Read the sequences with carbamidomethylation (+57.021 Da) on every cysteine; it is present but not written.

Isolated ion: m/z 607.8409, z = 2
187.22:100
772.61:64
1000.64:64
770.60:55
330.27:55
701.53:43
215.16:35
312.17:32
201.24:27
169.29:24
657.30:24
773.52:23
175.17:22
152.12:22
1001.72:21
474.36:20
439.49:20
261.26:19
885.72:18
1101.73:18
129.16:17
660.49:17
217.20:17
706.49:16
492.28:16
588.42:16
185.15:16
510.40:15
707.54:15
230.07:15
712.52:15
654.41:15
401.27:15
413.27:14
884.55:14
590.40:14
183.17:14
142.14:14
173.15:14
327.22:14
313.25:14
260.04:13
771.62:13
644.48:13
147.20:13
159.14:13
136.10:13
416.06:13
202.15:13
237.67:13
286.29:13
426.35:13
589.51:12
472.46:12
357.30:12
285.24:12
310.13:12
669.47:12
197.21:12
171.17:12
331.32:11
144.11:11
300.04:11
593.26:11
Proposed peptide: LTDLALNNVNK (prob. 99%)
Modified residues: none
Formula: C52H91N15O18
Calculated mass: 1213.6667 Da
Mass error: +0.5 ppm
Neutral mass: 1213.667 Da
Residues whose order the peaks leave open: N8-V9
Annotation: 129.16 y1-H2O, 147.20 y1, 187.22 a2, 197.21 b2-H2O, 215.16 b2, 261.26 y2, 312.17 b3-H2O, 330.27 b3, 474.36 y4, 588.42 y5, 701.53 y6, 772.61 y7, 773.52 y7 13C, 885.72 y8, 1000.64 y9, 1001.72 y9 13C, 1101.73 y10

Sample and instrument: The peptides come from proteins digested with trypsin. Note that fragmentation was by HCD. Expect fragment mass errors of up to 0.5 m/z.